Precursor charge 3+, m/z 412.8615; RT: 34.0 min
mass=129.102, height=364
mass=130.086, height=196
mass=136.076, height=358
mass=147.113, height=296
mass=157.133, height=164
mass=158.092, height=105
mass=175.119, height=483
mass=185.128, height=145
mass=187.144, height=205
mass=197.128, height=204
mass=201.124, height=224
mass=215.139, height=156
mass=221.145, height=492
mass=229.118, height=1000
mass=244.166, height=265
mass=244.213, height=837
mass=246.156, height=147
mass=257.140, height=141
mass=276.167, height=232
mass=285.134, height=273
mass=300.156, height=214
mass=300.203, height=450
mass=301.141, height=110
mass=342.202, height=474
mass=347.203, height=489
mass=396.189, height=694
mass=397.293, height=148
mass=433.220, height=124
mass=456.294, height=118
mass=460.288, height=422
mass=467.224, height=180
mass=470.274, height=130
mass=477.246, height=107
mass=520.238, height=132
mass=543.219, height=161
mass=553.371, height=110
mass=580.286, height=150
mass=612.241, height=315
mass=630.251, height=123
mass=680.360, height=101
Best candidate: HFEESM[Oxidation]ITAR, probability 0.99
Mods: oxidation on M6
Mass error: +1.8 ppm
Source protein: Cell division cycle protein 48, putative (EHI_045120, C4LTC5)
Position in protein: 715-724
Taxon: Entamoeba histolytica
Measured neutral mass: 1235.563 Da
Ion assignments: 158.092 y1-NH3 | 175.119 y1 | 246.156 y2 | 257.140 a2 | 285.134 b2 | 347.203 y3 | 460.288 y4 | 543.219 b4 | 612.241 b5-H2O | 630.251 b5

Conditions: Organism: Entamoeba histolytica HM-1:IMSS. Experimental condition: strain: HM-1:IMSS; material: trophozoites; genotype: HA-EhRacM overexpression; treatment: DSP crosslinking; medium: BIS medium; extract: anti-HA co-immunoprecipitation eluate. The protease here was trypsin. Spectra from Orbitrap Fusion Lumos.